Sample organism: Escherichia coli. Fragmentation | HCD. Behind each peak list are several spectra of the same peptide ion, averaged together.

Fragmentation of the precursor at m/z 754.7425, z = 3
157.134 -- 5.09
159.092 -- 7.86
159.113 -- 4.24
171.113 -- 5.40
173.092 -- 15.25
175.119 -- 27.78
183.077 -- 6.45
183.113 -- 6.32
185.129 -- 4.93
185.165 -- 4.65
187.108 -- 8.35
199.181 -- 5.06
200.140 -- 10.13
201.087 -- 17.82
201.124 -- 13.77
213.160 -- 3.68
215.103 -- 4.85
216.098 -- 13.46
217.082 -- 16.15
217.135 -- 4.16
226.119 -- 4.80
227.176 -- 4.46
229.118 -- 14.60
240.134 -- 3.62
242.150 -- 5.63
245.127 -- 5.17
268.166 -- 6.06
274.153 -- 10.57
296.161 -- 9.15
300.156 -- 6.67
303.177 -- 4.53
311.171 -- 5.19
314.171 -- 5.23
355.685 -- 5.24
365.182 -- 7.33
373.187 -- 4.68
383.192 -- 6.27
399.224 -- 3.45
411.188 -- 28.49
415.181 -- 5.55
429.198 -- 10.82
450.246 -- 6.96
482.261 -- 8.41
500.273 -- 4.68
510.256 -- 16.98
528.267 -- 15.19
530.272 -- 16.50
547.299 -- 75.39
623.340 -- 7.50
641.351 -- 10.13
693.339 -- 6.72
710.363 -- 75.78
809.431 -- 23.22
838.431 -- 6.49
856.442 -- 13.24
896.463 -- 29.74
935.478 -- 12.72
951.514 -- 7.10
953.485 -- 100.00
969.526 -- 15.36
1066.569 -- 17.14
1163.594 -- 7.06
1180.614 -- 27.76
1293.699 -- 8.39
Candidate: EALDVLSQLLNLGSVYPFQR
Confidence: almost certain
Modifications: none; Formula: C103H164N26O31; Matched intensity: 90%; Taxon: Escherichia coli; Order not fixed by the main ion series: E1-A2, S7-Q8
Explained peaks:
953.485 y8
710.363 y5
547.299 y4
896.463 y7
411.188 b4-H2O
175.119 y1
1180.614 y10
809.431 y6
201.087 b2
1066.569 y9
510.256 b5-H2O
530.272 y4-NH3
969.526 b9
173.092 a2
528.267 b5
229.118 internal-LD
201.124 internal-LS
216.098 internal-SQ
856.442 b8
935.478 y8-H2O
429.198 b4
274.153 y4++
641.351 b6
296.161 b3-H2O
1293.699 y11
187.108 internal-SV
623.340 b6-H2O
951.514 b9-H2O
1163.594 y10-NH3
450.246 y3
693.339 y5-NH3
300.156 internal-ALD
838.431 b8-H2O
183.077 b2-H2O
183.113 internal-LS-H2O
242.150 internal-QL
171.113 internal-LG
355.685 y5++
314.171 b3
245.127 internal-PF
157.134 internal-AL-CO
199.181 internal-LL-CO
185.129 internal-AL
215.103 internal-DV
373.187 internal-PFQ
500.273 a5
185.165 internal-VL-CO
303.177 y2
227.176 internal-LL
159.113 internal-SV-CO
217.135 internal-PF-CO
213.160 internal-VL
399.224 internal-ALDV